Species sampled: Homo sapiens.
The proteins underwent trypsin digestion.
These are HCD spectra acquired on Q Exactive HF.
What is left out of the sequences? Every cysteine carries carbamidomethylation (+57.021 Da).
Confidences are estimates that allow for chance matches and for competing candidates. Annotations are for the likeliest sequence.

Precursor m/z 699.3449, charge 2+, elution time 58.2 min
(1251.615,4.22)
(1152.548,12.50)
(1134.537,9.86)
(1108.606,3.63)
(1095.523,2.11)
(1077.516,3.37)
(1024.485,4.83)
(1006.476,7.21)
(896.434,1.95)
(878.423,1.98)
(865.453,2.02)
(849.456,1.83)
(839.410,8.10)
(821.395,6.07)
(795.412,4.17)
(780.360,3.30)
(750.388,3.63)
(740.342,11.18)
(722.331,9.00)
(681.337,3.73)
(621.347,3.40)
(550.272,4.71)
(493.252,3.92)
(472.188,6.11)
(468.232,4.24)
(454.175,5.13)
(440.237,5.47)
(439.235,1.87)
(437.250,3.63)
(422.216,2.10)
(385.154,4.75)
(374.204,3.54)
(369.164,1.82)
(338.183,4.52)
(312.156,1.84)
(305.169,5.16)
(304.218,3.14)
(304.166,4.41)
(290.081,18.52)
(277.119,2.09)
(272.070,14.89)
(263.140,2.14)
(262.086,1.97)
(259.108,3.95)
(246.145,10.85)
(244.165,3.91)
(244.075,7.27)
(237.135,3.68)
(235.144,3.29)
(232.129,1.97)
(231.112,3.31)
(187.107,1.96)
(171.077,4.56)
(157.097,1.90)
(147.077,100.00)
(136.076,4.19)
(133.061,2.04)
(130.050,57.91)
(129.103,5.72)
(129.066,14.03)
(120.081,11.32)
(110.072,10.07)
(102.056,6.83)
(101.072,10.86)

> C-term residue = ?
Glutamine, symbol Q.

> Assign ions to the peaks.
147.08 y1 +Q, 246.15 y2 +V, 374.20 y4 +AG, 795.41 y8, 1108.61 y11 +ISI, 290.08 b2 +EC, 740.34 b6, 839.41 b7 +V, 896.43 b8 +G, 1024.49 b9 +Q, 1095.52 b10 +A, 1152.55 b11 +G, 1251.62 b12 +V, 129.07 y1-H2O, 130.05 y1-NH3, 272.07 b2-H2O, 385.15 b3-H2O, 472.19 b4-H2O, 722.33 b6-H2O, 821.40 b7-H2O, 878.42 b8-H2O, 1006.48 b9-H2O, 1077.52 b10-H2O, 1134.54 b11-H2O, 102.06 a1, 262.09 a2, 129.10 internal VG-CO, 157.10 internal VG, 237.14 internal HV, 338.18 internal SIH, 422.22 internal HVGQ, 437.25 internal SIHV, 101.07 imm Q, 110.07 imm H

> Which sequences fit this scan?
1. ECISIHVGQAGVQ (0.99)

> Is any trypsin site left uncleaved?
Missed sites: 0.

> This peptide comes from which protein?
Tubulin alpha-1A chain (TUBA1A, Q71U36), residues 3 to 15 (not unique: other genes encoding it, 4).

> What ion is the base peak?
m/z 147.077 represents y1, namely the last residue (Q), charge 1+.